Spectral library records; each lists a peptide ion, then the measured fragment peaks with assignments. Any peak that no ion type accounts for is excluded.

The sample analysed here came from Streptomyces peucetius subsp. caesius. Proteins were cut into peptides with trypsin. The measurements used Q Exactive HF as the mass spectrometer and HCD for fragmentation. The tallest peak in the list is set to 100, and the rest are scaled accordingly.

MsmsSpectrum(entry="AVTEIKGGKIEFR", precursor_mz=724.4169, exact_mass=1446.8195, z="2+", MZ=np.array([120.0812,143.1180,171.1130,175.1192,183.1141,201.1236,203.1023,213.0868,231.0979,242.1865,254.1496,272.1596,322.1874,326.1736,344.1801,373.2106,383.1925,401.2033,451.2315,459.2641,467.7781,486.2898,496.2786,514.2869,524.3204,564.3135,579.8328,588.8295,639.3638,692.4065,699.4030,715.9006,749.4266,789.4214,806.4526,934.5470,1047.6262,1126.6357,1176.6669,1277.7144]), RelativeIntensity=np.array([6,31,30,25,4,4,8,7,36,7,18,21,46,3,11,5,32,28,5,3,16,5,4,4,14,9,5,3,30,3,4,4,15,7,100,77,27,7,11,16]), assignment=["imm F","a2","b2","y1","internal VT-H2O","internal VT","internal TE-CO","internal TE-H2O","internal TE","internal IK","b3-H2O","b3","y2","internal TEI-H2O","internal TEI","a4","b4-H2O","b4","y3","y8-NH3 2+","y8 2+","a5","b5-H2O","b5","y9 2+","y4","y10-H2O 2+","y10 2+","y11 2+","y5","b7","precursor-NH3 2+","y6","y7-NH3","y7","y8","y9","b11","y10","y11"])
Match probability: 99%

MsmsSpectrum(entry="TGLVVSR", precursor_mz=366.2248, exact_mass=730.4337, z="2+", MZ=np.array([60.0450,72.0815,74.0607,86.0970,131.0816,141.0651,158.0935,159.0764,175.1193,185.1653,213.1591,245.1245,262.1516,272.1597,344.1933,361.2193,460.2881,573.3718,630.3973]), RelativeIntensity=np.array([4,17,24,100,17,2,5,20,23,10,3,6,9,11,4,41,40,6,7]), assignment=["imm S","imm V","a1","imm L/I","a2","b2-H2O","y1-NH3","b2","y1","internal LV-CO","internal LV","y2-NH3","y2","b3","y3-NH3","y3","y4","y5","y6"])
Match probability: 99%

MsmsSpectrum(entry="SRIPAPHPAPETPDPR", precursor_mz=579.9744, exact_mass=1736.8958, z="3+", MZ=np.array([141.1023,158.0928,169.0971,175.1192,213.0874,244.1388,254.1624,255.1443,272.1719,310.1399,314.1346,328.1512,357.2227,380.2164,428.7424,464.2634,525.3149,540.2289,622.3636,731.4341,733.8688,759.4269,811.4006,899.5224,927.5185,979.4792]), RelativeIntensity=np.array([7,4,6,23,4,4,3,6,100,3,4,9,3,14,3,6,16,9,3,9,3,23,7,6,9,4]), assignment=["internal PA-CO","y1-NH3","internal PA","y1","internal PD","b2","y2-H2O","y2-NH3","y2","internal PDP","internal TPD","internal PET","b3","b7 2+","b8 2+","b9 2+","b5","internal PETPD","b6","a7","b14 2+","b7","y7","a9","b9","y9"])
Match probability: 99%

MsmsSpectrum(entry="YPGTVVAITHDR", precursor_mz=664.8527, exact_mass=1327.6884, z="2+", MZ=np.array([110.0718,136.0759,175.1194,233.1292,238.1190,240.1350,256.1296,258.1472,261.1232,290.1477,318.1455,355.1989,401.1777,419.1932,528.2529,583.3198,641.3345,712.3757,811.4447,910.5089,1011.5664,1068.5770,1165.6271]), RelativeIntensity=np.array([12,68,54,21,35,15,29,14,19,13,12,26,18,11,31,32,36,100,93,45,18,50,10]), assignment=["imm H","imm Y","y1","a2","internal PGT-H2O","internal GTV-H2O","internal PGT","internal GTV","b2","y2","b3","internal PGTV","b4-H2O","b4","y4","y11 2+","y5","y6","y7","y8","y9","y10","y11"])
Match probability: 99%

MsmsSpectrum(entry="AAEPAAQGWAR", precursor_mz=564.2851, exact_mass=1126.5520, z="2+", MZ=np.array([84.0449,101.0712,102.0554,112.0875,115.0870,143.0817,158.0930,175.1192,201.0874,240.1354,246.1563,271.1406,368.1950,428.7255,489.2576,617.3151,688.3531,759.3880,856.4442]), RelativeIntensity=np.array([22,12,43,8,62,84,9,59,10,12,10,12,7,53,46,26,54,42,100]), assignment=["imm E-H2O","imm Q","imm E","imm R-NH3","a2","b2","y1-NH3","y1","internal AE","internal PAA","y2","internal AAQ","internal PAAQ","y8 2+","y4","y5","y6","y7","y8"])
Match probability: 99%

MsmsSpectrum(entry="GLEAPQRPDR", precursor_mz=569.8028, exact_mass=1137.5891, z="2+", MZ=np.array([86.0970,102.0552,112.0874,143.1182,157.1081,158.0927,169.0975,171.1129,175.1192,201.0872,226.1195,273.1202,300.1552,376.1959,384.7086,387.2000,411.7122,420.2283,484.7489,560.7922,594.2995,751.3851,822.4213,951.4645,964.4915]), RelativeIntensity=np.array([20,7,17,43,7,11,4,37,100,7,4,4,17,20,11,12,4,42,7,6,6,25,8,5,20]), assignment=["imm L/I","imm E","imm R-NH3","a2","y1-H2O","y1-NH3","internal AP","b2","y1","internal EA","internal PQ","y2-NH3","b3","y6-NH3 2+","y6 2+","y3","y7-NH3 2+","y7 2+","y8 2+","precursor-H2O 2+","internal PQRPD","y6-NH3","y7-NH3","y8-NH3","b9"])
Match probability: 98%